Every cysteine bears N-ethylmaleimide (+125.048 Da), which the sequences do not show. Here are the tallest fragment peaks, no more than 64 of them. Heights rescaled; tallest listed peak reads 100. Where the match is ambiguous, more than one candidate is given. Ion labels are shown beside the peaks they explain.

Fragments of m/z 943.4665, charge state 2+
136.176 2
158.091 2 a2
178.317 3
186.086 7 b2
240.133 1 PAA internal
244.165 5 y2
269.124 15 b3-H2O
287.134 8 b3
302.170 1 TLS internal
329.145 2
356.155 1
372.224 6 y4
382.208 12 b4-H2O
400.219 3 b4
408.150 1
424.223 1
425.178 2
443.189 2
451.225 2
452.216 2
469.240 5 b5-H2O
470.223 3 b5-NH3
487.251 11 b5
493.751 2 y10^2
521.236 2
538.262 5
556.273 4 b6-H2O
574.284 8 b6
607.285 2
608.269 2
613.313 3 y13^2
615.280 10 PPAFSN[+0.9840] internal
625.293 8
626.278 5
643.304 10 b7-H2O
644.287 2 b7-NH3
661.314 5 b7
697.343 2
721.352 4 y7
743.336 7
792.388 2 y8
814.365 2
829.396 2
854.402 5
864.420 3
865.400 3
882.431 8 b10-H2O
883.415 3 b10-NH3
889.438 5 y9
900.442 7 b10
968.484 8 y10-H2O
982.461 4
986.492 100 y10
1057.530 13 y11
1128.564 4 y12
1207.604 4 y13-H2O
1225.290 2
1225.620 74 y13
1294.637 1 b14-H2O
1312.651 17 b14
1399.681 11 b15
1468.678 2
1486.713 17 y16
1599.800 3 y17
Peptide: NATLSSSPAAPPAFSN[+0.9840]GAPK
Confidence: 60%
Measured neutral mass: 1884.918 Da

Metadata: Species listed for the study: Yarrowia lipolytica and Rhodotorula toruloides. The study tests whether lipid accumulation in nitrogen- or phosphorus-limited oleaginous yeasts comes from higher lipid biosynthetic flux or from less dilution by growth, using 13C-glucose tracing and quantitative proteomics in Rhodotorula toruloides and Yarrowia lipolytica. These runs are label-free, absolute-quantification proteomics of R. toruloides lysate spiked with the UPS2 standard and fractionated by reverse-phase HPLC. Sample conditions: strain: IFO0880; material: cells; method: label-free data-dependent acquisition, Orbitrap Fusion Lumos. Digest: trypsin. Dissociation method: HCD.